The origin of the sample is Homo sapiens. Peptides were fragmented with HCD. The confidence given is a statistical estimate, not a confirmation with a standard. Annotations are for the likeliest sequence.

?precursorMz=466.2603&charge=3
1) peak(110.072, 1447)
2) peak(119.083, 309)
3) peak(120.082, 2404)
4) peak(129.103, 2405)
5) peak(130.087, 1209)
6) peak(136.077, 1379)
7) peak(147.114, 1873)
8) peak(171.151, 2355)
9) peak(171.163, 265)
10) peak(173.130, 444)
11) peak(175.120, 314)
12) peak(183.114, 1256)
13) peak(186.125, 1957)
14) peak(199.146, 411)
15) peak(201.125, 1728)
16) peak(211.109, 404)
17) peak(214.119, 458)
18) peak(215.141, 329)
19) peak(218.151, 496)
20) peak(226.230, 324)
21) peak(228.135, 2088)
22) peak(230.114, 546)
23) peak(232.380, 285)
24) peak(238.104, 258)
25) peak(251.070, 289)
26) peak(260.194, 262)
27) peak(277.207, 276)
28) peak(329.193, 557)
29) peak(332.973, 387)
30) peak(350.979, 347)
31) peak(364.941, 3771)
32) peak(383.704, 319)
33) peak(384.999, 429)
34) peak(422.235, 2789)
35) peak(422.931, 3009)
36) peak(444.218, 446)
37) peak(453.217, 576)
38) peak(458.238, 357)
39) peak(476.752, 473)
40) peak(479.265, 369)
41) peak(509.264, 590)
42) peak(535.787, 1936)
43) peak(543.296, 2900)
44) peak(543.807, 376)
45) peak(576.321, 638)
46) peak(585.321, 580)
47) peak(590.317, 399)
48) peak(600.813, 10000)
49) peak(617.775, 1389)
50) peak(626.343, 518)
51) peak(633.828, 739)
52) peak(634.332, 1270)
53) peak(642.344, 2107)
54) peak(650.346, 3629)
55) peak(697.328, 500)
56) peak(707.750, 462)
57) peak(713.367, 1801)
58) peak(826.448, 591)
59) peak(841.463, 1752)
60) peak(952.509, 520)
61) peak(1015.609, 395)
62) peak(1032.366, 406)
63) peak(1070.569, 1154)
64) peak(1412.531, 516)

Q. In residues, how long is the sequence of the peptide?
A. 12 residues.

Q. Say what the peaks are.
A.
ion	m/z
y1	147.114
y2	218.151
y3²⁺	183.114
y4	479.265
y6	713.367
y7	841.463
y9	1070.569
y9²⁺	535.787
y10²⁺	585.321
y11²⁺	642.344
b2	228.135
b10²⁺	590.317
y1-H2O	129.103
y1-NH3	130.087
y2-NH3	201.125
y8-NH3²⁺	476.752
y10-H2O²⁺	576.321
y11-NH3²⁺	633.828
b2-NH3	211.109
immonium F	120.082

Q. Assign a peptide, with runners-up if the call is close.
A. {"INVTQKSFNFAK": "99%"}